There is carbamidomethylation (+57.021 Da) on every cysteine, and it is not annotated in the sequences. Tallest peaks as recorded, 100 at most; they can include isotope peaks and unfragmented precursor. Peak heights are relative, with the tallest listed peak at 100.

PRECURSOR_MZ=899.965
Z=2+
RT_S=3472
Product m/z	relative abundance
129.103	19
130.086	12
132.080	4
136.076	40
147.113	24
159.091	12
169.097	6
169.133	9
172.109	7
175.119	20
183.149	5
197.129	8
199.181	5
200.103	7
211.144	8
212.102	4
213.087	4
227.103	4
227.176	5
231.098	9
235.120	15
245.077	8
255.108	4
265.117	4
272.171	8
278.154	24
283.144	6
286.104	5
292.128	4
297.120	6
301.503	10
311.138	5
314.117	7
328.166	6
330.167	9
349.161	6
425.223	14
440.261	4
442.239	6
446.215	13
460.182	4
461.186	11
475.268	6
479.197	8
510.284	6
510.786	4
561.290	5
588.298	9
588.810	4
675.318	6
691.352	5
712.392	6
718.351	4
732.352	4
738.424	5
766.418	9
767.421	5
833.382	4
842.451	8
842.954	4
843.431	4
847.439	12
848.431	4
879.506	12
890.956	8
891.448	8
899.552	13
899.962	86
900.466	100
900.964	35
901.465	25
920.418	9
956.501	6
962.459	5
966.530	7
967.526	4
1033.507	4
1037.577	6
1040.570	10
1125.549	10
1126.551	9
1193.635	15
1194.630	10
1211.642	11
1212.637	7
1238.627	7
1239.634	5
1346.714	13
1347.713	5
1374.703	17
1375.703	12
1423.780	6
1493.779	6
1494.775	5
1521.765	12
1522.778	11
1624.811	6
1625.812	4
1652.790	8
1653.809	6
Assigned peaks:
ion	m/z
p^2+ M+1	900.466
p^2+	899.962
immonium Y	136.076
p^2+ M+2	900.964
p^2+ M+3	901.465
y1	147.113
y2	278.154
y1-H2O	129.103
b14	1374.703
b13-H2O	1193.635
y3	425.223
a14	1346.714
b14 M+1	1375.703
b9	879.506
y1-NH3	130.086
b15	1521.765
b13	1211.642
b15 M+1	1522.778
b13-H2O M+1	1194.630
b8	766.418
y8	920.418
y16^2+	842.451
b16	1652.790
p-H2O^2+	890.956
b10	966.530
b13 M+1	1212.637
b11-H2O^2+	510.284
a15	1493.779
b11	1037.577
b4	442.239
a16	1624.811
y5	675.318
b8 M+1	767.421
a14 M+1	1347.713
a15 M+1	1494.775
a8	738.424
y9	1033.507
a16 M+1	1625.812
b9^2+	440.261
y16^2+ M+1	842.954
b11-H2O^2+ M+1	510.786
b2-NH3	255.108
y7	833.382
b10 M+1	967.526
internal-GGP	212.102
Likeliest peptide: DRGIGGPILSASSYFMK
Estimated confidence: very strong, 99%
PTMs: none
Explained intensity: 62%
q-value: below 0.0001
Protein match: Inositol-3-phosphate synthase (OGH68_18540, A0ABY6I8E6)
Protein positions: 319-335
Protein's organism: Streptomyces peucetius
Residues the ladder does not order: R2-I4, G5-I8

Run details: Sample source (organism): Streptomyces peucetius subsp. caesius. Digestion protease: trypsin. Instrument used: Q Exactive HF. Fragmentation used: HCD.